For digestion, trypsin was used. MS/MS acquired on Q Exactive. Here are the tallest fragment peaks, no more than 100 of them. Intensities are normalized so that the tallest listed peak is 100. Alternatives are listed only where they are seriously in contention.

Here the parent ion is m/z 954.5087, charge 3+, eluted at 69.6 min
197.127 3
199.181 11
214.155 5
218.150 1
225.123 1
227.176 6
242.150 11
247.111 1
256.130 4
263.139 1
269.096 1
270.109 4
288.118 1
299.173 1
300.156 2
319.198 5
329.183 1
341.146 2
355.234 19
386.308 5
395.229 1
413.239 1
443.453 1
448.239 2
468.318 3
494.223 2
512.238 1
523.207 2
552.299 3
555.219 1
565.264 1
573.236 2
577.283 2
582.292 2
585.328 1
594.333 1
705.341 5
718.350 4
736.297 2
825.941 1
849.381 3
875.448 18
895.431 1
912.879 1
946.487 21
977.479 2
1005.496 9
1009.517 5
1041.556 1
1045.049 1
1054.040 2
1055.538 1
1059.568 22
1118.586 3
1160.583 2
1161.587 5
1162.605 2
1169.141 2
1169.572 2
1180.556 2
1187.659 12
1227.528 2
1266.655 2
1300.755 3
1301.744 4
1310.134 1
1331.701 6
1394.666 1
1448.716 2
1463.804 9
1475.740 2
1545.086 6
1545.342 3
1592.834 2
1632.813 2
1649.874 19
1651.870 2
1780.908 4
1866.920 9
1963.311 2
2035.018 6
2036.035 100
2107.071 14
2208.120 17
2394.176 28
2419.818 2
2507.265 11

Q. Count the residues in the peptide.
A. It contains 27 residues.

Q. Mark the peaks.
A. 199.181 [a2], 214.155 [int. LQ-CO], 218.150 [y2], 227.176 [b2], 242.150 [int. LQ], 256.130 [int. PAS], 270.109 [int. GET-H2O], 288.118 [int. GET], 299.173 [int. QLG], 300.156 [int. LGE], 319.198 [y3], 355.234 [b3], 448.239 [y4], 468.318 [b4], 573.236 [int. PASMGE], 577.283 [y5], 585.328 [y11-H2O^2], 594.333 [y11^2], 705.341 [y6], 875.448 [y8], 946.487 [y9], 1009.517 [y19-H2O^2], 1041.556 [y10-H2O], 1054.040 [y20^2], 1059.568 [y10], 1160.583 [y22-NH3^2], 1187.659 [y11], 1300.755 [y12], 1463.804 [y13], 1649.874 [y15], 1780.908 [y16], 2036.035 [y19], 2107.071 [y20], 2208.120 [y21], 2394.176 [y23], 2507.265 [y24]

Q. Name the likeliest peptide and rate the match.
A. ILQLGETAPASMGEYLKLAGIQEETAK
Estimated confidence: 0.99

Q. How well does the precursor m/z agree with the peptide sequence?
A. By calculation the m/z is 954.5037, which means an error of +5.3 ppm.

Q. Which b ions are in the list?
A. b2, b3 and b4.

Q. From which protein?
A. Antigen TyF1 (FUT82_14230, A0A0B7GSH7, Treponema phagedenis), residues 59 to 85.

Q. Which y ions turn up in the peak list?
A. y2, y3, y4, y5, y6, y8, y9, y10, y11, y12, y13, y15, y16, y19, y20, y21, y23 and y24.